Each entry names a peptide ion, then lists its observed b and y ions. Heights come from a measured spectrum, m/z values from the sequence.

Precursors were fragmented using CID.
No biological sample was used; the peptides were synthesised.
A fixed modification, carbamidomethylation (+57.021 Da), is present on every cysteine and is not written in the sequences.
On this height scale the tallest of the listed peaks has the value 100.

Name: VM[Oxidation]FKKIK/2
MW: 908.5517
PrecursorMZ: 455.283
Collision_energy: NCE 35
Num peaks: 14
147.113 9 y(1)
247.111 41 b(2)
260.197 15 y(2)
332.231 9 y(5)^2
382.230 12 b(6)^2
388.292 32 y(3)
394.180 12 b(3)
405.749 56 y(6)^2
516.387 15 y(4)
522.274 9 b(4)
650.369 29 b(5)
663.455 100 y(5)
763.453 68 b(6)
810.491 3 y(6)

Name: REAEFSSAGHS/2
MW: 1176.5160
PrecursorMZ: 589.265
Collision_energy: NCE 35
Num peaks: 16
243.109 11 y(2)
286.151 3 b(2)
300.130 12 y(3)
371.167 8 y(4)
458.199 6 y(5)
468.215 2 b(9)^2
486.231 19 b(4)
511.215 17 y(10)^2
536.744 98 b(10)^2
545.231 9 y(6)
633.299 17 b(5)
692.300 9 y(7)
720.331 7 b(6)
807.363 14 b(7)
878.400 19 b(8)
935.422 100 b(9)

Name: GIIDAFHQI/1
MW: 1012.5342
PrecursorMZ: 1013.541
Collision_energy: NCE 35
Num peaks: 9
397.219 17 y(3)
470.261 1 b(5)
544.288 7 y(4)
615.325 9 y(5)
617.329 4 b(6)
730.352 8 y(6)
754.388 50 b(7)
843.436 6 y(7)
882.447 100 b(8)

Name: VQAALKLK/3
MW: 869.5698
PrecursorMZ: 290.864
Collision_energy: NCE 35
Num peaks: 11
130.602 3 y(2)^2
147.113 5 y(1)
228.134 18 b(2)
260.197 5 y(2)
299.171 2 b(3)
322.229 100 y(6)^2
370.208 6 b(4)
386.258 67 y(7)^2
388.292 6 y(3)
483.293 2 b(5)
501.376 6 y(4)

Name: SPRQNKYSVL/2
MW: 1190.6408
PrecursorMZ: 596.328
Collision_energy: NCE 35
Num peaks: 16
231.170 3 y(2)
305.184 2 y(5)^2
318.202 1 y(3)
341.193 3 b(3)
356.198 5 b(6)^2
437.730 28 b(7)^2
469.252 3 b(4)
481.266 18 y(4)
504.285 8 y(8)^2
530.780 100 b(9)^2
552.812 2 y(9)^2
583.295 13 b(5)
609.361 2 y(5)
711.390 25 b(6)
874.453 15 b(7)
961.485 3 b(8)

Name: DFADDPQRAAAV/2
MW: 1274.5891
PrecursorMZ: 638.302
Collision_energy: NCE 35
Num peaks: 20
189.123 2 y(2)
334.140 1 b(3)
449.167 2 b(4)
487.299 3 y(5)
507.254 2 y(10)^2
508.725 2 b(9)^2
544.244 33 b(10)^2
564.194 4 b(5)
579.762 100 b(11)^2
580.788 15 y(11)^2
615.357 2 y(6)
712.410 4 y(7)
789.305 2 b(7)
827.437 1 y(8)
942.464 2 y(9)
945.406 2 b(8)
1013.501 2 y(10)
1016.443 3 b(9)
1087.480 15 b(10)
1158.517 2 b(11)

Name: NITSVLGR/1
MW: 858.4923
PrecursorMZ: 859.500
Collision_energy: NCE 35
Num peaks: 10
329.182 82 b(3)
345.224 39 y(3)
416.214 36 b(4)
444.293 61 y(4)
515.282 43 b(5)
531.325 100 y(5)
628.366 93 b(6)
632.373 54 y(6)
685.388 29 b(7)
745.457 36 y(7)